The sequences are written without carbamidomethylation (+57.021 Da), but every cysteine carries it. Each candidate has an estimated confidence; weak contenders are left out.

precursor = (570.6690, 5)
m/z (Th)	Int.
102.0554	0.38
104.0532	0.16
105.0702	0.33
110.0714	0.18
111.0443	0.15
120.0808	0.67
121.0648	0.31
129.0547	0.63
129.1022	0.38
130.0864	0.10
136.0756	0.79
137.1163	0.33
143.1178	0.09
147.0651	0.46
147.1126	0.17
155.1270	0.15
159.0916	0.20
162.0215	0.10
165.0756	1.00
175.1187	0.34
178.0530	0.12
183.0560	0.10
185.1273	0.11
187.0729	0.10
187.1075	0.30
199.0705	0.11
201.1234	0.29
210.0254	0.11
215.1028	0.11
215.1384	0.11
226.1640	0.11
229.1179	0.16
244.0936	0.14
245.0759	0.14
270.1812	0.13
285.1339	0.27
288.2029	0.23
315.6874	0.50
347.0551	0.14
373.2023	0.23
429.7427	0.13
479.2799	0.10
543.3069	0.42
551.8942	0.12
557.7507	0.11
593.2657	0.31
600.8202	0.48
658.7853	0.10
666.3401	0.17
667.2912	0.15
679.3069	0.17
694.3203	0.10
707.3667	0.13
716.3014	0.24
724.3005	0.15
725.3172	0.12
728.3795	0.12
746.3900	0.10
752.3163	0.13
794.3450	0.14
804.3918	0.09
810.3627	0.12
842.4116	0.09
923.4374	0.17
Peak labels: 120.0808 immonium F; 315.6874 y5(2+); 600.8202 y11(2+); 543.3069 y10(2+); 102.0554 immonium E; 175.1187 y1; 593.2657 b10(2+); 285.1339 b2; 288.2029 y2; 373.2023 y6(2+); 110.0714 immonium H; 666.3401 y12(2+); 104.0532 immonium M; 724.3005 b12(2+); 244.0936 int(DGA); 429.7427 y7(2+); 557.7507 b9(2+); 479.2799 y8(2+)
Proposed sequence: FHDKRDAEDAM[+15.9949]DAMDGAVLDGRELR
Reliability: 60%
Other possibilities: FHDKRDAEDAMDAM[+15.9949]DGAVLDGRELR (40%)
Protein: Serine/arginine-rich splicing factor 2 (SRSF2, Q01130); Precursor neutral mass: 2848.309 Da

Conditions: In terms of species, the sample is from Homo sapiens. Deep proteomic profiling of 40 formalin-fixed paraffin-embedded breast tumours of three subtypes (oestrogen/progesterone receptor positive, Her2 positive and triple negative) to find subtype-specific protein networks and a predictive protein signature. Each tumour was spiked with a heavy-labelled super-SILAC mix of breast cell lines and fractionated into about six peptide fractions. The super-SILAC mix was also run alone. Digestion was done with trypsin. The spectra were recorded with HCD fragmentation.